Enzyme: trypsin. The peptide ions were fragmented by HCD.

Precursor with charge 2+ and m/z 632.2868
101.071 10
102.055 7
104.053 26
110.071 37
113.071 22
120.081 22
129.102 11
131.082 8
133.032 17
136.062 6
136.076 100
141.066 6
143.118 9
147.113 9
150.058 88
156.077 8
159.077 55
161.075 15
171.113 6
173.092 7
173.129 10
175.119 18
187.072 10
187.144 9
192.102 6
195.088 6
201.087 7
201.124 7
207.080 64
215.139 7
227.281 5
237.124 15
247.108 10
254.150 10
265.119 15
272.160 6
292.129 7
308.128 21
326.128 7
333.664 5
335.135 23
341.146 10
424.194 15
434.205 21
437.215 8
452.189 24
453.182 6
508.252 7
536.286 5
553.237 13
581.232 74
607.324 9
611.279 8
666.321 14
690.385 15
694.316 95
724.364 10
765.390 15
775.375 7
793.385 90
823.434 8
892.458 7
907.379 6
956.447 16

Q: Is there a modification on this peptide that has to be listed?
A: Negative.

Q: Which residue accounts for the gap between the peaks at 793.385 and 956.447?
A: A difference of 163.062 is observed; it matches tyrosine (Y), residue mass 163.063.

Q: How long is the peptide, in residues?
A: A total of 12 residues.

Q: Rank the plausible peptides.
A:
#1 DAAGHELVYTGM, almost certain, 99%

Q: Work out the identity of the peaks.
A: 150.058 -> y1; 207.080 -> y2; 308.128 -> y3; 187.072 -> b2; 452.189 -> b5; 581.232 -> b6; 694.316 -> b7; 793.385 -> b8; 956.447 -> b9; 453.182 -> y4-18; 775.375 -> b8-18; 159.077 -> a2; 424.194 -> a5; 553.237 -> a6; 666.321 -> a7; 765.390 -> a8; 195.088 -> int GH; 237.124 -> int YT-28; 247.108 -> int YT-18; 265.119 -> int YT; 437.215 -> int GHEL; 102.055 -> imm E; 104.053 -> imm M; 110.071 -> imm H; 136.076 -> imm Y

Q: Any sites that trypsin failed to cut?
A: None present.